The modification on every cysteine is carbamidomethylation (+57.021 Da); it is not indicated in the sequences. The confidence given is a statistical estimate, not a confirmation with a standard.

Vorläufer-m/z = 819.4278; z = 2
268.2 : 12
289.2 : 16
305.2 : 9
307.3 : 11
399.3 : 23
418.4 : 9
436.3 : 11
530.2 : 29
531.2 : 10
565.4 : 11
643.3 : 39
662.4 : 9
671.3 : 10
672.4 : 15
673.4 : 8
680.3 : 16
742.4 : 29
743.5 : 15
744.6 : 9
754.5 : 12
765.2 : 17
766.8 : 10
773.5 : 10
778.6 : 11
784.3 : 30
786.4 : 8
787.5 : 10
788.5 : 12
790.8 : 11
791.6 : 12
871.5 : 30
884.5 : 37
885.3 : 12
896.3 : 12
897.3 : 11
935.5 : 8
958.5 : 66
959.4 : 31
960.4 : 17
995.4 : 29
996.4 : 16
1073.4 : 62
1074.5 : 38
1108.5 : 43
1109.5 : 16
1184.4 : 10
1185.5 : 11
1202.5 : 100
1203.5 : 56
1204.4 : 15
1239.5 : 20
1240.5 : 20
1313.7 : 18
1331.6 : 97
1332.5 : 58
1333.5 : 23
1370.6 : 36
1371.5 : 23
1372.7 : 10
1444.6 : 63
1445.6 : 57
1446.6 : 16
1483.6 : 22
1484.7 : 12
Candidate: GK[Label:13C(6)15N(2)]IEEDSEVLMMIK[Label:13C(6)15N(2)]
Est. probability: 0.99
Modifications: a heavy SILAC label on K2 and a heavy SILAC label on K14; Precursor error: +1.4 ppm; Intensity explained: 72%; Cleavages seen: 13 of 13; Neutral mass: 1636.841 Da; Stretches of unproven order: none
Peak annotations: {"y2": 268.2, "y3": 399.3, "b4 or y7++": 436.3, "y4": 530.2, "y4 isotope": 531.2, "y5": 643.3, "b6": 680.3, "y6": 742.4, "y6 isotope": 743.5, "y13++": 790.8, "y7": 871.5, "b8": 896.3, "y8": 958.5, "y8 isotope": 959.4, "b9": 995.4, "b9 isotope": 996.4, "y9": 1073.4, "y9 isotope": 1074.5, "b10": 1108.5, "b10 isotope": 1109.5, "y10-NH3": 1185.5, "y10": 1202.5, "y10 isotope": 1203.5, "b11": 1239.5, "y11": 1331.6, "y11 isotope": 1332.5, "b12": 1370.6, "b12 isotope": 1371.5, "y12": 1444.6, "y12 isotope": 1445.6, "b13": 1483.6, "b13 isotope": 1484.7}

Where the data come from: The sample was obtained from Homo sapiens. The study identifies interaction partners of the retromer-associated sorting nexin SNX3 in human cells to understand how SNX3-retromer sorts the Wnt chaperone Wntless. GFP, GFP-SNX3 and GFP-SNX12 expressing RPE-1 cells were SILAC-labelled, immunoisolated with GFP traps, pooled and analysed together in one multiplexed LC-MS/MS dataset. The sample: strain: RPE-1; material: cell lysate; extract: GFP nanotrap immunoprecipitation; silac channels: GFP (light), GFP-SNX3 (medium), GFP-SNX12 (heavy). Proteins were digested with trypsin. Measured on LTQ Orbitrap Velos (CID). The fragment scans are low resolution (about ±0.5 m/z).